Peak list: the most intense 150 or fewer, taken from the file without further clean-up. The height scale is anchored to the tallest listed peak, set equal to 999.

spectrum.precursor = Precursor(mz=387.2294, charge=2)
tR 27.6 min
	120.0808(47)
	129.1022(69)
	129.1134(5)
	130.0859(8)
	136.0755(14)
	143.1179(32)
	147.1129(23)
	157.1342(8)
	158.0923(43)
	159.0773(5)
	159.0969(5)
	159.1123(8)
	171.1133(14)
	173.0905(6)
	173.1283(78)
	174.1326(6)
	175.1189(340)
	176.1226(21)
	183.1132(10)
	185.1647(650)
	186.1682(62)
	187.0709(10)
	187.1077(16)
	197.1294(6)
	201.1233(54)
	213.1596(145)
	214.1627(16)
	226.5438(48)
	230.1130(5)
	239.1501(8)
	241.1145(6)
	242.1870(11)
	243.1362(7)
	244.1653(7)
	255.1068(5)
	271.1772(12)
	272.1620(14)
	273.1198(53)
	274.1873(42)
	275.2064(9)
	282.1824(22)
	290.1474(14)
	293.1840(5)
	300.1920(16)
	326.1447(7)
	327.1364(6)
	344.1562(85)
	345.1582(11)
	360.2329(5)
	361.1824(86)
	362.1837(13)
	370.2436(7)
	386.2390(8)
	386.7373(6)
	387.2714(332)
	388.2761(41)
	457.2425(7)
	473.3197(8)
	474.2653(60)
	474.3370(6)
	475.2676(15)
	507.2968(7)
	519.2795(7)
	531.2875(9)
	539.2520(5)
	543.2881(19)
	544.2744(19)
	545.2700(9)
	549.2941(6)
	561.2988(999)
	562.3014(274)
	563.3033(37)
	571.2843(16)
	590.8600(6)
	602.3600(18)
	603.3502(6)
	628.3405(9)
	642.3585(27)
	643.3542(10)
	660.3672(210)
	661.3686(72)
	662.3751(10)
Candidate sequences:
1. IVSIADR: very high
Mods: none
Formula: C33H60N10O11
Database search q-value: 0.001
From protein: CRISPR system single-strand-specific deoxyribonuclease Cas10/Csm1 (subtype III-A) (Ferpe_1554, H9UDM8)
Protein positions: 101-107
Precursor neutral mass: 772.444 Da
Fragment ions:
561.2988: y5+
185.1647: a2+
175.1189: y1+
562.3014: y5+ M+1
660.3672: y6+
213.1596: b2+
361.1824: y3+
344.1562: y3-NH3+
173.1283: internal SI-CO
661.3686: y6+ M+1
186.1682: a2+ M+1
474.2653: y4+
201.1233: internal SI
273.1198: y2-NH3+
158.0923: y1-NH3+
563.3033: y5+ M+2
642.3585: y6-H2O+
282.1824: b3-H2O+
176.1226: y1+ M+1
544.2744: y5-NH3+
543.2881: y5-H2O+
300.1920: b3+
187.1077: internal VS
214.1627: b2+ M+1
475.2676: y4+ M+1
290.1474: y2+
272.1620: internal SIA
362.1837: y3+ M+1
345.1582: y3-NH3+ M+1
183.1132: internal SI-H2O
662.3751: y6+ M+2
187.0709: internal AD
159.1123: internal VS-CO
457.2425: y4-NH3+
174.1326: internal SI-CO M+1
159.0969: y1-NH3+ M+1
159.0773: internal AD-CO
129.1134: immonium R

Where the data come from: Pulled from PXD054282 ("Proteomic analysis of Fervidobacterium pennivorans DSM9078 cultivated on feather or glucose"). The sample analysed here came from Fervidobacterium pennivorans DSM 9078. Recorded for this sample: strain: DSM 9078; genome: CP003260. Proteolysis was carried out with trypsin. Acquired on Orbitrap Exploris 480.